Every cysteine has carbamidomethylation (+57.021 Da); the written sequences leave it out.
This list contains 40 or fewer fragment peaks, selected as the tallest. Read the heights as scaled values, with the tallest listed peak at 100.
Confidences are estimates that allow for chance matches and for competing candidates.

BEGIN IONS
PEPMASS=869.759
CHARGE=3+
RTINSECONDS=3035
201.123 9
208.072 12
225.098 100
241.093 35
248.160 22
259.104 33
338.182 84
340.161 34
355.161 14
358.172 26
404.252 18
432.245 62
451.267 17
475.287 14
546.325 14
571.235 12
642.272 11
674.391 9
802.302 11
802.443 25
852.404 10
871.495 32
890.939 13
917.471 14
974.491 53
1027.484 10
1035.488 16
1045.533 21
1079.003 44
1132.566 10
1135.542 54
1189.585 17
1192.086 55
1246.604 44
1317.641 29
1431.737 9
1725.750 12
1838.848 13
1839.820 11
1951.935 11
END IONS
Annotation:
225.098,b2
338.182,b3
432.245,y4
1192.086,y22++
1135.542,y21++
1079.003,y20++
248.160,y2
451.267,b4
1035.488,y19++
890.939,y16++
201.123,internal-LS
ID: SHLLSSSDAEGNYRDSLETLPSTK
Assignment confidence: 90%
Mods: none | Intensity explained: 46% | Backbone bonds with an ion: 7 of 23 | Protein: Nucleosome-remodeling factor subunit BPTF (BPTF, Q12830) | Position in protein: 1611-1634 | Protein's organism: Homo sapiens | Measured neutral mass: 2606.255 Da

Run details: The specimen is from Homo sapiens. Experimental condition: strain: U2OS; treatment: untreated; time: 0 h; extract: His10-SUMO-2 conjugate purification (denaturing). For digestion, trypsin was used. Fragmentation technique: HCD.